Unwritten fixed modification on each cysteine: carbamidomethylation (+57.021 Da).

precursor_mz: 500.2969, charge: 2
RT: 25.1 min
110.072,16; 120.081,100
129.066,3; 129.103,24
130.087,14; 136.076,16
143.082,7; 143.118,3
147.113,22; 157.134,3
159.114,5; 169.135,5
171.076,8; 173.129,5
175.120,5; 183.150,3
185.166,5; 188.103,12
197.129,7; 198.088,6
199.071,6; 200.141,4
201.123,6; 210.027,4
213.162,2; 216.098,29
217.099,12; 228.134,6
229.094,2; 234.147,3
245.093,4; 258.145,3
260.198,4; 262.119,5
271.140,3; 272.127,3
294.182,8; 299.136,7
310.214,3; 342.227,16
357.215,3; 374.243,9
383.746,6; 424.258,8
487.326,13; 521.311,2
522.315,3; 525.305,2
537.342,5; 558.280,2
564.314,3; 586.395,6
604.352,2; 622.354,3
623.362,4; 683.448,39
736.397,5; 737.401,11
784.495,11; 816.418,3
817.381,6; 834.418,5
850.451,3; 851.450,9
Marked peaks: y1-18 (129.103), y1-17 (130.087), y1 (147.113), a2 (188.103), b2-18 (198.088), b2-17 (199.071), b2 (216.098), y2 (260.198), b3-18 (299.136), PVI internal (310.214), y6(2+) (342.227), y3-17 (357.215), y3 (374.243), y7-18(2+) (383.746), PVIN internal (424.258), y4 (487.326), PVINL internal (537.342), y5 (586.395), y6 (683.448), y7 (784.495)
Peptide: NTTPVINLK 0.99
PTMs: none | Formula: C44H78N12O14 | Matched intensity: 43% | Cleavages seen: 7 of 8 | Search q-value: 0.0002 | Precursor neutral mass: 998.579 Da | Residues the ladder does not order: N1-T2

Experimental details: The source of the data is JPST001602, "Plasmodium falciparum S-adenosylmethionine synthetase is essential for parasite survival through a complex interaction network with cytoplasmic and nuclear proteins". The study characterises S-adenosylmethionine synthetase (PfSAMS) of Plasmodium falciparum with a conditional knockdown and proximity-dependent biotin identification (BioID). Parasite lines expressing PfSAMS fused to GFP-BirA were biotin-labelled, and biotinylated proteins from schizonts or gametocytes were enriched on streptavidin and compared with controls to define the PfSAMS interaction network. Conditions of this sample: organism: Plasmodium falciparum; strain: NF54; extract: streptavidin pull-down of biotinylated proteins; method: nanoLC-MS/MS Orbitrap Exploris 480 DDA positive mode. Protease for the digest: trypsin. Peptides were fragmented with HCD.